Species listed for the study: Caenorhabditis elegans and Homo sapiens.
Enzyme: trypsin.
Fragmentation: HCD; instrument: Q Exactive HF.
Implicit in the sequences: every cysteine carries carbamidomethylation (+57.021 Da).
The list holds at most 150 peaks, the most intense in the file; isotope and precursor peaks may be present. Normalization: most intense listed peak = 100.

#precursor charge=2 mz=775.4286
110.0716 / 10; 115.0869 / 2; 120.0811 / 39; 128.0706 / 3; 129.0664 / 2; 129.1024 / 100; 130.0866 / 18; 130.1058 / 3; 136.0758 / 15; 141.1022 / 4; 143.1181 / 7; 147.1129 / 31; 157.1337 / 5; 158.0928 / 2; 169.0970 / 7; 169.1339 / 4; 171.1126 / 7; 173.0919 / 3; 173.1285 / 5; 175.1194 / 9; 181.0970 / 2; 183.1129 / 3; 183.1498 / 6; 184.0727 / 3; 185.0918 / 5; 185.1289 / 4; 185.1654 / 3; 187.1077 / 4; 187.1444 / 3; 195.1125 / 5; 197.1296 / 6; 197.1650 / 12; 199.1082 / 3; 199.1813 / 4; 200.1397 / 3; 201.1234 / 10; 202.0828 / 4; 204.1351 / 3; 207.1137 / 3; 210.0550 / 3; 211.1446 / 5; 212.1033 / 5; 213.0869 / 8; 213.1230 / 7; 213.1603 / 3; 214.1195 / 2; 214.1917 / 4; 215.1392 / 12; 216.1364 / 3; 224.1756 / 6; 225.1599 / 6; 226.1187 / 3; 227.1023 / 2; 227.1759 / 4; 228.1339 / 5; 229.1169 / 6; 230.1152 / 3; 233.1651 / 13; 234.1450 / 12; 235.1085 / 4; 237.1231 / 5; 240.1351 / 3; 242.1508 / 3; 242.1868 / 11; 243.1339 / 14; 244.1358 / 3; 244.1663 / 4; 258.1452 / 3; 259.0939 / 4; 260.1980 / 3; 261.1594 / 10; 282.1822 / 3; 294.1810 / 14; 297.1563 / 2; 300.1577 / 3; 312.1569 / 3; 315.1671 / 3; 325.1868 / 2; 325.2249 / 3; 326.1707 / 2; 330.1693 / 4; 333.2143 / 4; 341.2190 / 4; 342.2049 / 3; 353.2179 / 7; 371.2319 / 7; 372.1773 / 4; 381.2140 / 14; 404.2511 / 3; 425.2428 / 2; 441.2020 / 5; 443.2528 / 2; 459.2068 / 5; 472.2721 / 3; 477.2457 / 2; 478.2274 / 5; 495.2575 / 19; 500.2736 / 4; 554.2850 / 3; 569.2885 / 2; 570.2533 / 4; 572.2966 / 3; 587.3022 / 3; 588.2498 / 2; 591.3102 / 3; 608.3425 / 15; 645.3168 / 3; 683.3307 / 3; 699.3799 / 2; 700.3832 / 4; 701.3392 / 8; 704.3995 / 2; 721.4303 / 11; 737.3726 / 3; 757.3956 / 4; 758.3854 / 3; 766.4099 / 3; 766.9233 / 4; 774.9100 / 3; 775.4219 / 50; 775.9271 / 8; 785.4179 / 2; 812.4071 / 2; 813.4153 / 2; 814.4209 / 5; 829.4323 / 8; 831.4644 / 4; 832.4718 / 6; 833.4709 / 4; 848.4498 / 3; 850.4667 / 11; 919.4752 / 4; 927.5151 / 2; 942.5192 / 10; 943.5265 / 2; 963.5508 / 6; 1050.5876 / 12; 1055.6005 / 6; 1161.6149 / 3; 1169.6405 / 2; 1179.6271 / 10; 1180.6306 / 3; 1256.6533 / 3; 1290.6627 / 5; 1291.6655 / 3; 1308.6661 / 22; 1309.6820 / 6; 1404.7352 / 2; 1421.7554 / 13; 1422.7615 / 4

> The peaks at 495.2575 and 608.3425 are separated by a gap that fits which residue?
With a residue mass of 113.0841, leucine or isoleucine (L/I) matches the gap of 113.0850.

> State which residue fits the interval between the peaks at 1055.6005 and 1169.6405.
The residue mass of asparagine (N) is 114.0429, which matches the gap of 114.0400.

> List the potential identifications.
KLEESLELLNSFK
Chance of being right: 99%

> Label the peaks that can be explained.
120.0811 Imm-F, 129.1024 y1-H2O, 130.0866 y1-NH3, 130.1058 y1-H2O M+1, 147.1129 y1, 173.1285 int. SL-CO, 183.1129 int. SL-H2O, 184.0727 int. NS-H2O, 199.1813 int. LL-CO, 200.1397 int. LN-CO, 201.1234 int. SL, 202.0828 int. NS, 207.1137 int. SF-CO, 214.1917 a2, 215.1392 int. LE-CO, 224.1756 b2-H2O, 225.1599 b2-NH3, 227.1759 int. LL, 228.1339 int. LN, 235.1085 int. SF, 242.1868 b2, 243.1339 int. LE, 244.1358 int. LE M+1, 259.0939 int. EE, 294.1810 y2, 297.1563 int. LNS-H2O, 312.1569 int. ESL-H2O, 315.1671 int. LNS, 330.1693 int. ESL, 341.2190 int. LLN, 353.2179 b3-H2O, 371.2319 b3, 372.1773 int. LEE, 381.2140 y3, 443.2528 int. SLEL, 459.2068 int. LEES, 477.2457 y4-H2O, 478.2274 y4-NH3, 495.2575 y4, 500.2736 b4, 569.2885 b5-H2O, 587.3022 b5, 591.3102 y5-NH3, 608.3425 y5, 700.3832 b6, 704.3995 y6-NH3, 721.4303 y6, 766.9233 parent-NH3 2+, 812.4071 b7-NH3, 813.4153 b7-NH3 M+1, 829.4323 b7, 850.4667 y7, 942.5192 b8, 943.5265 b8 M+1, 963.5508 y8, 1050.5876 y9, 1055.6005 b9, 1161.6149 y10-H2O, 1169.6405 b10, 1179.6271 y10, 1180.6306 y10 M+1, 1290.6627 y11-H2O, 1291.6655 y11-H2O M+1, 1308.6661 y11, 1404.7352 y12-NH3, 1421.7554 y12, 1422.7615 y12 M+1

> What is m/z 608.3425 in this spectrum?
It is y5 at m/z 608.3425: the last 5 residues (LNSFK), charge 1+.

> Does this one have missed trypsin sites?
Number missed: 1, directly after K1.